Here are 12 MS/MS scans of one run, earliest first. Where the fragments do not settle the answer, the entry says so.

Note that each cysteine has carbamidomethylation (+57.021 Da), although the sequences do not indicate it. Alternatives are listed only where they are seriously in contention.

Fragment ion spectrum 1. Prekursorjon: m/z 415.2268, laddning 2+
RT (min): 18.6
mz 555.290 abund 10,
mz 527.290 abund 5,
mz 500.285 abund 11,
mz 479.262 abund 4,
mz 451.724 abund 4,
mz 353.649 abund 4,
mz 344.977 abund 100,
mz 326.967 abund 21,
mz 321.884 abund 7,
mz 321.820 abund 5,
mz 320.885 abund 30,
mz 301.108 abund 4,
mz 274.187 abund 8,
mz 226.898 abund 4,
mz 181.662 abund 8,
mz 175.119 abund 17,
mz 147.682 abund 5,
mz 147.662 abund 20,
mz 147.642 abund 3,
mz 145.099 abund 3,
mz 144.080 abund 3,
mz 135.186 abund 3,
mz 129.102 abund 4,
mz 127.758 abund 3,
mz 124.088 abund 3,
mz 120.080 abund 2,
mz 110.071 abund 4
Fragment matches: none made
Sequences that fit: unidentified
Observed mass: 828.439 Da

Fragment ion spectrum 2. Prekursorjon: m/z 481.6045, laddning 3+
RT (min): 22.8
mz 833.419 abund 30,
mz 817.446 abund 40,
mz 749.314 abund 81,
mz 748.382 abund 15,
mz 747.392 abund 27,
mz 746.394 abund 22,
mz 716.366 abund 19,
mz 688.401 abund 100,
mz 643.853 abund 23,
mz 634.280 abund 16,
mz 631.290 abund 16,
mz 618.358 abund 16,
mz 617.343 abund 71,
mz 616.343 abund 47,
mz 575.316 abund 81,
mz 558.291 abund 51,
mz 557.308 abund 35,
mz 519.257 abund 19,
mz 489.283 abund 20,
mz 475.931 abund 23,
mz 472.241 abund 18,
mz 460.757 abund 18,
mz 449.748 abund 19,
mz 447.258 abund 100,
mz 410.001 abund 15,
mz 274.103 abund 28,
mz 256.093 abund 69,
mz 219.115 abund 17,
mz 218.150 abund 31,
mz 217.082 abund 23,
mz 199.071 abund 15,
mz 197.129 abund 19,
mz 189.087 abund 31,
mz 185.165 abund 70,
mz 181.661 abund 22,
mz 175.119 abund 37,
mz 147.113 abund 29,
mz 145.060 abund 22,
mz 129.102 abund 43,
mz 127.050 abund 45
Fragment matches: none made
Sequences that fit: no reliable match
Observed mass: 1441.792 Da

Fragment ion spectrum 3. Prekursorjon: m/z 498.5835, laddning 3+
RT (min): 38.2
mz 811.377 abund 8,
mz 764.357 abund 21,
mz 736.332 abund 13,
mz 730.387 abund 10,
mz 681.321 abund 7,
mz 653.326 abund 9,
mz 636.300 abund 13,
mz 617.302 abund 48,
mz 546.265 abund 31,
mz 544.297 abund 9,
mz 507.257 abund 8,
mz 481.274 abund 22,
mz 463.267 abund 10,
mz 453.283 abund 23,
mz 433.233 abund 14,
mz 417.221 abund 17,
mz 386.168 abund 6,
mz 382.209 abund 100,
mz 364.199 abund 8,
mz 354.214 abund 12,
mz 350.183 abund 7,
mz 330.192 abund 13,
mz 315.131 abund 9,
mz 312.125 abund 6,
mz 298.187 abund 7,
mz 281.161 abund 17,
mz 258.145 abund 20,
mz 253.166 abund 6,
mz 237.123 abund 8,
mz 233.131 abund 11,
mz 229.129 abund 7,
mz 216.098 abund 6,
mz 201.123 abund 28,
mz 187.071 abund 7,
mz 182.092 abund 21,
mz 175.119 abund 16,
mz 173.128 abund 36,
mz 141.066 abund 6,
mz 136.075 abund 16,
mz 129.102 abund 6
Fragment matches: none made
Sequences that fit: no confident match
Observed mass: 1492.729 Da

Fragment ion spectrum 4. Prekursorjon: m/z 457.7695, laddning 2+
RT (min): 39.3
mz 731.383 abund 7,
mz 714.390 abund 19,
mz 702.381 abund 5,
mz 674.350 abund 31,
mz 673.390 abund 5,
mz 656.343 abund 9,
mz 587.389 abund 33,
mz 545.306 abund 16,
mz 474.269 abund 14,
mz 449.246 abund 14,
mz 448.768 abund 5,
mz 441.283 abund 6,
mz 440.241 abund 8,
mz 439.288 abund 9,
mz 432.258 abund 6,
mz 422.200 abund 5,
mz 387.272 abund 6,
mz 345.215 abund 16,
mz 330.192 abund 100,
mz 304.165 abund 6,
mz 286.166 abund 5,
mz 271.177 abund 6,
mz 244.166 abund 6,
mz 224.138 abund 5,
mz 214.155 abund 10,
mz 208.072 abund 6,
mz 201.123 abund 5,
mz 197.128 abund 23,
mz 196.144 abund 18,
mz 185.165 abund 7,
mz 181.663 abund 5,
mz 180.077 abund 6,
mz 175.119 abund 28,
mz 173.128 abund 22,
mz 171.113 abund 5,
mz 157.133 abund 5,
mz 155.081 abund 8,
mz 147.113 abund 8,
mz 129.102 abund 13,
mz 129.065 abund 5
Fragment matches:
m/z 147.113: y1
m/z 345.215: y3
m/z 673.390: y6
m/z 129.102: y1-H2O
m/z 224.138: b2-H2O
m/z 214.155: a2
m/z 448.768: precursor-H2O(2+)
Sequences that fit: {"QINTLPTK": 0.50}
Observed mass: 913.524 Da

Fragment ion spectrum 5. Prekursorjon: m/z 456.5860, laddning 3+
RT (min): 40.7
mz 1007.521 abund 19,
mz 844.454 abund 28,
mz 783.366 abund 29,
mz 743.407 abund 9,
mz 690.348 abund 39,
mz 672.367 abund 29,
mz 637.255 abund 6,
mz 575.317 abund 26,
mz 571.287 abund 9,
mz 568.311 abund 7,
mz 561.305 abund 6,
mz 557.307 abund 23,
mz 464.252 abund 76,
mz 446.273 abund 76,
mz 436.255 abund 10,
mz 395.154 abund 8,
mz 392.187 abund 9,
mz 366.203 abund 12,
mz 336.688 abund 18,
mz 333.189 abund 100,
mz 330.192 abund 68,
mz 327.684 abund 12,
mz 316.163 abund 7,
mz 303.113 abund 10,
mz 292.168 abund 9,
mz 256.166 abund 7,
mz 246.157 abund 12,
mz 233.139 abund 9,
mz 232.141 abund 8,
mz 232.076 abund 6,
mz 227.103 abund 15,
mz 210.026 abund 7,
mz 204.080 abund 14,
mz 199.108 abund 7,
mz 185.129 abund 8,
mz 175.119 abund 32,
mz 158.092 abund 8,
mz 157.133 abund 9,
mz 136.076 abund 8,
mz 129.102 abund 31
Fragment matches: none made
Sequences that fit: no peptide assigned
Observed mass: 1366.736 Da

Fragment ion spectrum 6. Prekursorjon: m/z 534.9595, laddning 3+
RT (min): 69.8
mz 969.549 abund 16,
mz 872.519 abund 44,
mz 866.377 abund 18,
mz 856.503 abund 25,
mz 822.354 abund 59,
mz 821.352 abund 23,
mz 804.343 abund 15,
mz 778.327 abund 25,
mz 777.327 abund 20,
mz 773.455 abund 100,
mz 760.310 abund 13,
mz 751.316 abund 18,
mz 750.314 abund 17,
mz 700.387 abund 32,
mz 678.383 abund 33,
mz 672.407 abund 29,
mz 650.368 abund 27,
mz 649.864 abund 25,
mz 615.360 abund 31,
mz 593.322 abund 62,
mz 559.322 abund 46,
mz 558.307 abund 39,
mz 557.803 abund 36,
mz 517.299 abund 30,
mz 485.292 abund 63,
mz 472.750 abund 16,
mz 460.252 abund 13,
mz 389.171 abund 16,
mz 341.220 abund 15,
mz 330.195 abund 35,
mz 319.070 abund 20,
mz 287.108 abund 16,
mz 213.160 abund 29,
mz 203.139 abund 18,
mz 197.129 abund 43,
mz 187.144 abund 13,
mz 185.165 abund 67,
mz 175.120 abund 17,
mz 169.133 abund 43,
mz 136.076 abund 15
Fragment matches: none made
Sequences that fit: no peptide assigned
Observed mass: 1601.857 Da
Seems to contain ions of: VPVTIVVGER/2 at m/z 534.83, with y1 175.120, b2 197.129, y4 460.252, y5 559.322, y6 672.407, y7 773.455, y8 872.519

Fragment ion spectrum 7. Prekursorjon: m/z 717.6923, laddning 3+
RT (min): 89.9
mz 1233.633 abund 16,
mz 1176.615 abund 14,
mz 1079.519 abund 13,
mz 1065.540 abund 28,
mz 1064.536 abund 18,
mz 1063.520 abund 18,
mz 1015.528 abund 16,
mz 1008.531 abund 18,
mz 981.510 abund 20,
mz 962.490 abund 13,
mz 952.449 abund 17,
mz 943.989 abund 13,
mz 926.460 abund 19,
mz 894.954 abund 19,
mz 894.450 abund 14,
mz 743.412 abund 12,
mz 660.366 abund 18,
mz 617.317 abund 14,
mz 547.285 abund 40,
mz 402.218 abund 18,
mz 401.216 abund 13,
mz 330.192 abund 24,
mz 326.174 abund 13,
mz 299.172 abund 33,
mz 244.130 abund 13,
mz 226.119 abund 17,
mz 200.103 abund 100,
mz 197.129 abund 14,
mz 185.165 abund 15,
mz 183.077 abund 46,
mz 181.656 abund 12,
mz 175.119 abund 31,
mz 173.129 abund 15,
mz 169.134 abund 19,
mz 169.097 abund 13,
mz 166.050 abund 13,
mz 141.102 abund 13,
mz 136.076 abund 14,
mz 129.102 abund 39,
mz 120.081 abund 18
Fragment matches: none made
Sequences that fit: not identified
Observed mass: 2150.055 Da

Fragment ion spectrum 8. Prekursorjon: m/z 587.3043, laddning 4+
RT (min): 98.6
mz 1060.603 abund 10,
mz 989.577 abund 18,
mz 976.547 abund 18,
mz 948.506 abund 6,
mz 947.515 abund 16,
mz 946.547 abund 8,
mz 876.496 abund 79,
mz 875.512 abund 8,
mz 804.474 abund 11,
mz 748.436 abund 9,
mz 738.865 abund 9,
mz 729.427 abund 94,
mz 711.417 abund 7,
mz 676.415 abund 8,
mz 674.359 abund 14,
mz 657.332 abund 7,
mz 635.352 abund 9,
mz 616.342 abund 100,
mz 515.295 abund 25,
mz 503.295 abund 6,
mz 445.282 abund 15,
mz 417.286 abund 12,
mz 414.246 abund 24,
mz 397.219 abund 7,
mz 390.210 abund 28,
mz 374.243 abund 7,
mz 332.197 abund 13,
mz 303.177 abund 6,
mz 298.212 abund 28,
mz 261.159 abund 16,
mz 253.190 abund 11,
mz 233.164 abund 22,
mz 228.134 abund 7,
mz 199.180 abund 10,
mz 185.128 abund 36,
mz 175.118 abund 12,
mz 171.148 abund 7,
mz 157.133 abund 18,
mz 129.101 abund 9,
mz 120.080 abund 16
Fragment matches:
m/z 175.118: y1
m/z 303.177: y3
m/z 390.210: y4
m/z 503.295: y5
m/z 674.359: y7
m/z 738.865: b13(2+)
m/z 657.332: y7-NH3
m/z 120.080: imm. F
Sequences that fit: {"KPPYFEGMTAKPEPVGNISGAR": 0.90}
Molecular formula: C105H164N28O31S
Matched intensity: 13%
Protein's organism: Mycobacterium tuberculosis
Observed mass: 2345.188 Da
Likely interfering peptide: LALFLTTPAAR/2 at m/z 587.35, with b2 185.128, b3 298.212, y4 414.246, b4 445.282, y5 515.295, y6 616.342, y7 729.427, y8 876.496, y9 989.577

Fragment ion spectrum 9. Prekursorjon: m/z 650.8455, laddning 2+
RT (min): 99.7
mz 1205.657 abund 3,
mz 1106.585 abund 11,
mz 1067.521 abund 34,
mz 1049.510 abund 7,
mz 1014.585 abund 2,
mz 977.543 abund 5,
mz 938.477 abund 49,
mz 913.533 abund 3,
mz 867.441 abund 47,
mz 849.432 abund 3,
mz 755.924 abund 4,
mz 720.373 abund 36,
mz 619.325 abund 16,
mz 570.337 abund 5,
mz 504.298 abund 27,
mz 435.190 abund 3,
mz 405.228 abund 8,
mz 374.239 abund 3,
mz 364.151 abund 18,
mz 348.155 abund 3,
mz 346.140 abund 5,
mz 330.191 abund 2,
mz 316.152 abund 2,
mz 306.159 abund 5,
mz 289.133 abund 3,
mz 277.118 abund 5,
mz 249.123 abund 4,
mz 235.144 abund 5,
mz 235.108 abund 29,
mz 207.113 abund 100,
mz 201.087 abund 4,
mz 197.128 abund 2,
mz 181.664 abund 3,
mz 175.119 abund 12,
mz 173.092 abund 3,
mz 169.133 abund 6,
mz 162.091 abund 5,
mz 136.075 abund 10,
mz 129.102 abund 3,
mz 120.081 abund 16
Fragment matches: none made
Sequences that fit: unidentified
Observed mass: 1299.676 Da
Seems to contain ions of: SFEAFTDVVMR/2 at m/z 651.31, with y1 175.119, b2 235.108, y2 306.159, b3 364.151, y3 405.228, b4 435.190, y4 504.298, y5 619.325, y6 720.373, y7 867.441, y8 938.477, y9 1067.521

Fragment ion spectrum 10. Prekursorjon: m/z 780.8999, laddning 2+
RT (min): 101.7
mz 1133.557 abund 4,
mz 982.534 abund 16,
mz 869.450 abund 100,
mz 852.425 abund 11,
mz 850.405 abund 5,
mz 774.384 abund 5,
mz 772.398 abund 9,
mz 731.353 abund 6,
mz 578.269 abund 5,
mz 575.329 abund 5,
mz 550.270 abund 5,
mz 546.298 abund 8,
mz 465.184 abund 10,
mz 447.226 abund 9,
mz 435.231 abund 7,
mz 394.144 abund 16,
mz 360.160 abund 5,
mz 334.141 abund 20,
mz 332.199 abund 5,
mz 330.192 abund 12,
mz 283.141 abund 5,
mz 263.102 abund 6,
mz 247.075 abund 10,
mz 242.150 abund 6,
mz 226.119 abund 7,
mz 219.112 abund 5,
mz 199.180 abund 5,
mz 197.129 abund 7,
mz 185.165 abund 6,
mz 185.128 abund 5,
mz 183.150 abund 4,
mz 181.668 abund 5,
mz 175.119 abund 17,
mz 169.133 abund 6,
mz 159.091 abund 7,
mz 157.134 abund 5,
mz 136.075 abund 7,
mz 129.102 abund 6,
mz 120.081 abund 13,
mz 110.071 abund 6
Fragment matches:
m/z 175.119: y1
m/z 447.226: y4
m/z 546.298: y5
m/z 772.398: y7
m/z 869.450: y8
m/z 435.231: y8(2+)
m/z 982.534: y9
m/z 247.075: b2
m/z 394.144: b3
m/z 465.184: b4
m/z 578.269: b5
m/z 852.425: y8-NH3
m/z 550.270: a5
m/z 157.134: internal AL-CO
m/z 185.128: internal AL
m/z 219.112: internal FA
m/z 263.102: internal DF
m/z 332.199: internal FAL
m/z 334.141: internal DFA
m/z 120.081: imm. F
Sequences that fit: {"MDFALLPPEVNSAR with an M+1 precursor": 0.90}
Molecular formula: C69H110N18O21S
Matched intensity: 70%
Observed mass: 1559.785 Da (M+1 peak)

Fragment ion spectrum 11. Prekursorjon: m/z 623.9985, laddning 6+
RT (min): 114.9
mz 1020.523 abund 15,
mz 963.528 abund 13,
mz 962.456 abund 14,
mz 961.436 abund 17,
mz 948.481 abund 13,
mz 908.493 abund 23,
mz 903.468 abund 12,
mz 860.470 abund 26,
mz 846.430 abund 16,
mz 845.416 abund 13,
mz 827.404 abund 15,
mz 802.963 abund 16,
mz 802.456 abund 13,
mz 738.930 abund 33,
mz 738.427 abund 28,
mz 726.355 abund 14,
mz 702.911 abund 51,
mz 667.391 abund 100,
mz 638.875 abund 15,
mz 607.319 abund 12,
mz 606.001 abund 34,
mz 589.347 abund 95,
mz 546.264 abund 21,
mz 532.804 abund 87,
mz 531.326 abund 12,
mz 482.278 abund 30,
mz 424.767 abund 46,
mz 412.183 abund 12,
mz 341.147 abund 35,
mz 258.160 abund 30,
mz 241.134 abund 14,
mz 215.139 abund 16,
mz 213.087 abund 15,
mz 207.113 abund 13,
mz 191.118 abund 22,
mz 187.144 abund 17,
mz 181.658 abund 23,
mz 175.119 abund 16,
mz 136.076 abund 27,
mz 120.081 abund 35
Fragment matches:
m/z 175.119: y1
m/z 424.767: y7(2+)
m/z 482.278: y8(2+)
m/z 532.804: y9(2+)
m/z 589.347: y10(2+)
m/z 638.875: y11(2+)
m/z 667.391: y12(2+)
m/z 702.911: y13(2+)
m/z 738.427: y14(2+)
m/z 802.456: y15(2+)
m/z 908.493: y17(2+)
m/z 606.001: y17(3+)
m/z 546.264: b5
m/z 845.416: b8
m/z 726.355: b7-H2O
m/z 827.404: b8-H2O
m/z 846.430: b15-H2O(2+)
m/z 903.468: b16-NH3(2+)
m/z 187.144: internal TI-CO
m/z 213.087: internal PD
m/z 215.139: internal TI
m/z 341.147: internal PDQ
m/z 412.183: internal PDQA
m/z 120.081: imm. F
m/z 136.076: imm. Y
m/z 738.930: y14(2+) iso1
m/z 802.963: y15(2+) iso1
Sequences that fit: {"TPM[+15.9949]ISPTTIYDKFPTLTPDQAAGVITDAIVHRPR": 0.90}
Molecular formula: C167H268N44O51S
Matched intensity: 79%
Protein's organism: Mycobacterium tuberculosis
Observed mass: 3737.947 Da

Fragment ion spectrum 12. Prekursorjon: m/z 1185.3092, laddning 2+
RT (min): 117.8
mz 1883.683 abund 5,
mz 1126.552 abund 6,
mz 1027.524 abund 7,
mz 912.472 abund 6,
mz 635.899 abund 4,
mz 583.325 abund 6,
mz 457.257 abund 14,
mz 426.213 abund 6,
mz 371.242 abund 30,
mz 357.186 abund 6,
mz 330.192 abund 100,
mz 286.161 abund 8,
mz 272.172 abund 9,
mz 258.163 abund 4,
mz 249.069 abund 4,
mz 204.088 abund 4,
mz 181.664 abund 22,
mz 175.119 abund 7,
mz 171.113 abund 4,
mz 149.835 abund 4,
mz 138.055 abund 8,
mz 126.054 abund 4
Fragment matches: none made
Sequences that fit: no reliable match
Observed mass: 2368.604 Da

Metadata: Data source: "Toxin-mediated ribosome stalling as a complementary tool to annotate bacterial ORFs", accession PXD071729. Origin (species): Mycobacterium tuberculosis H37Rv. Digested with trypsin. The instrument used was Orbitrap Eclipse.